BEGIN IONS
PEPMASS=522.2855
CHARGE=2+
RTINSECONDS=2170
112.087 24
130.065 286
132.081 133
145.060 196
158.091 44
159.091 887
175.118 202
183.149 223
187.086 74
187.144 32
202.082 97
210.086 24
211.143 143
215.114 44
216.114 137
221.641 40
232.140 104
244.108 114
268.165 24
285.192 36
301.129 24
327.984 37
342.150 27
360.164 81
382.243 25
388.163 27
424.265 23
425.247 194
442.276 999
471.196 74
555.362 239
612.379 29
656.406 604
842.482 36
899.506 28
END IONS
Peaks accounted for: 442.276 = y4, 159.091 = Imm-W, 656.406 = y6, 555.362 = y5, 183.149 = internal IP-CO, 175.118 = y1, 145.060 = b2, 425.247 = y4-NH3, 211.143 = internal IP, 216.114 = internal GW-CO, 244.108 = internal GW, 232.140 = y2, 202.082 = b3, 360.164 = a4, 471.196 = b5-H2O, 215.114 = y2-NH3, 158.091 = y1-NH3, 842.482 = y7, 899.506 = y8, 388.163 = b4, 268.165 = internal PIG, 112.087 = Imm-R-NH3, 301.129 = internal GGW, 424.265 = y4-H2O
Interpretation: SGGWTIPIGR
Estimated confidence: very high, 99%
Close rivals: none found
PTMs: none | Share of listed intensity explained: 86% | Bonds covered: 7 of 9 | Precursor neutral mass: 1042.556 Da

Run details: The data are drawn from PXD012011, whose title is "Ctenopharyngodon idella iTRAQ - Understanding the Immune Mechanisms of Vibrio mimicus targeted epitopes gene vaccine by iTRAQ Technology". Biological source: Ctenopharyngodon idella. For digestion, trypsin was used. The mass spectrometer was Q Exactive.